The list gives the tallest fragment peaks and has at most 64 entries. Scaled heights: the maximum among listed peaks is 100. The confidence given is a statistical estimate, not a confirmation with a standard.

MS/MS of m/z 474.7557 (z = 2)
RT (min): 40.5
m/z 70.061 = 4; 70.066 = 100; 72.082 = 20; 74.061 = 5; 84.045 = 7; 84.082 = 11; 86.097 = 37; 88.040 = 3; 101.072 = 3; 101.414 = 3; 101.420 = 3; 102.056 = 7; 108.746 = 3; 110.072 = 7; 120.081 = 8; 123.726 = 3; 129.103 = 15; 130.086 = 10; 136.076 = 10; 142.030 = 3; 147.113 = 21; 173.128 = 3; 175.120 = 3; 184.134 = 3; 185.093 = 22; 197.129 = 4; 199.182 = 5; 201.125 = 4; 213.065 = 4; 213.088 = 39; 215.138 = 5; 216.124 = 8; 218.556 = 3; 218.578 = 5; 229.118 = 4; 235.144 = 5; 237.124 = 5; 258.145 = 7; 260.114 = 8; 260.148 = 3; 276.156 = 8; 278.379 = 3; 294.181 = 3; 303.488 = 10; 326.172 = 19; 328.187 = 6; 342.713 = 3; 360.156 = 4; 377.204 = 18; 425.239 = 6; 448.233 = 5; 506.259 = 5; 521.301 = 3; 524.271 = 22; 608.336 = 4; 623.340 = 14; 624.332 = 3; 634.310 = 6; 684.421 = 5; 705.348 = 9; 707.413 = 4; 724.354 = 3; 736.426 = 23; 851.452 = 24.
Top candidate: PDLVFTEK
Est. probability: 99%
Precursor mass error: +0.5 ppm | Share of listed intensity explained: 73% | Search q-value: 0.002 | Source protein: T-complex protein 1 subunit gamma (CCT3, P48605) | Position in protein: 289-296 | Observed mass: 947.497 Da | Order not shown by the fragments: none
Marked peaks:
m/z 70.061 = 4 = ?; 70.066 = 100 = immonium P; 72.082 = 20 = immonium V; 74.061 = 5 = immonium T; 84.045 = 7 = immonium E-H2O; 84.082 = 11 = immonium K-NH3; 86.097 = 37 = immonium L/I; 88.040 = 3 = immonium D; 101.072 = 3 = ?; 101.414 = 3 = ?; 101.420 = 3 = ?; 102.056 = 7 = immonium E; 108.746 = 3 = ?; 110.072 = 7 = ?; 120.081 = 8 = immonium F; 123.726 = 3 = ?; 129.103 = 15 = y1-H2O; 130.086 = 10 = y1-NH3; 136.076 = 10 = ?; 142.030 = 3 = ?; 147.113 = 21 = y1; 173.128 = 3 = ?; 175.120 = 3 = ?; 184.134 = 3 = ?; 185.093 = 22 = a2; 197.129 = 4 = ?; 199.182 = 5 = ?; 201.125 = 4 = int(DL-CO); 213.065 = 4 = ?; 213.088 = 39 = b2; 215.138 = 5 = ?; 216.124 = 8 = ?; 218.556 = 3 = ?; 218.578 = 5 = ?; 229.118 = 4 = int(DL); 235.144 = 5 = ?; 237.124 = 5 = ?; 258.145 = 7 = y2-H2O; 260.114 = 8 = ?; 260.148 = 3 = ?; 276.156 = 8 = y2; 278.379 = 3 = ?; 294.181 = 3 = ?; 303.488 = 10 = ?; 326.172 = 19 = b3; 328.187 = 6 = int(DLV); 342.713 = 3 = ?; 360.156 = 4 = ?; 377.204 = 18 = y3; 425.239 = 6 = b4; 448.233 = 5 = ?; 506.259 = 5 = y4-H2O; 521.301 = 3 = ?; 524.271 = 22 = y4; 608.336 = 4 = ?; 623.340 = 14 = y5; 624.332 = 3 = ?; 634.310 = 6 = ?; 684.421 = 5 = ?; 705.348 = 9 = ?; 707.413 = 4 = ?; 724.354 = 3 = ?; 736.426 = 23 = y6; 851.452 = 24 = y7.

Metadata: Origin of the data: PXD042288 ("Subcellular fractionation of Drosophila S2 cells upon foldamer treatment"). Species: Drosophila melanogaster. Experimental condition: material: cultured cells; medium: Schneider's Drosophila medium; time: 48 h. The protease here was trypsin. The mass spectrometer used was Q Exactive HF, with HCD as the fragmentation method.